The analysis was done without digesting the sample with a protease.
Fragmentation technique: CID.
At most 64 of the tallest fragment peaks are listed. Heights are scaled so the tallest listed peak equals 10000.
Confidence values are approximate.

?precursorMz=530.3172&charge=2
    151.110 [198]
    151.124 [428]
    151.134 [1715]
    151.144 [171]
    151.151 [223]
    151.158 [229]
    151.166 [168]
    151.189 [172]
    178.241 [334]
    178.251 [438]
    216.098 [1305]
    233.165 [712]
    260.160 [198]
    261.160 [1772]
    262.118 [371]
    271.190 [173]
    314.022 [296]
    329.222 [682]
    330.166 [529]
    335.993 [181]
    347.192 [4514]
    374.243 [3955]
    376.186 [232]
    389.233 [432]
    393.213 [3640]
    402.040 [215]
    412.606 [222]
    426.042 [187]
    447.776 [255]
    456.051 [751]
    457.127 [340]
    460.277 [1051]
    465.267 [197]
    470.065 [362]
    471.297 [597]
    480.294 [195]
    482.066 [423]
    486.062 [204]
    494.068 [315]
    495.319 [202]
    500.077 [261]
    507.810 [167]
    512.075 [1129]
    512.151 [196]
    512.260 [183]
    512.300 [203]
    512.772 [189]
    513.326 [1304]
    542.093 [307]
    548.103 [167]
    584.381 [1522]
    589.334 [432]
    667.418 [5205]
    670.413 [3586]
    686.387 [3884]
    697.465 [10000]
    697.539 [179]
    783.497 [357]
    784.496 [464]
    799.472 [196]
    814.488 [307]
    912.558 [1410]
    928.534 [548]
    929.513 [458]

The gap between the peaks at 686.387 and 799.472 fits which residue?
The observed gap, 113.085, agrees with the residue mass of leucine or isoleucine (L/I), 113.084.

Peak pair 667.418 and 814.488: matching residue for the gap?
They sit 147.070 apart, and that matches phenylalanine (F) (residue mass 147.068).

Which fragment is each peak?
  233.165 a2
  261.160 b2
  374.243 b3
  376.186 y3-NH3
  393.213 y3
  471.297 b4
  589.334 y5
  667.418 b6
  686.387 y6
  799.472 y7
  814.488 b7
  912.558 y8
  928.534 b8

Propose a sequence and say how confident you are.
FLLPPVFNI
Confidence: 99%

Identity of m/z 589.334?
m/z: 589.334 | Ion: y5 | Description: the last 5 residues (PVFNI), charge 1+

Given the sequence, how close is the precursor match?
The m/z calculates to 530.3155, so the error is +3.2 ppm.

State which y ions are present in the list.
y3, y5, y6, y7 and y8.

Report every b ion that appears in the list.
b2, b3, b4, b6, b7 and b8.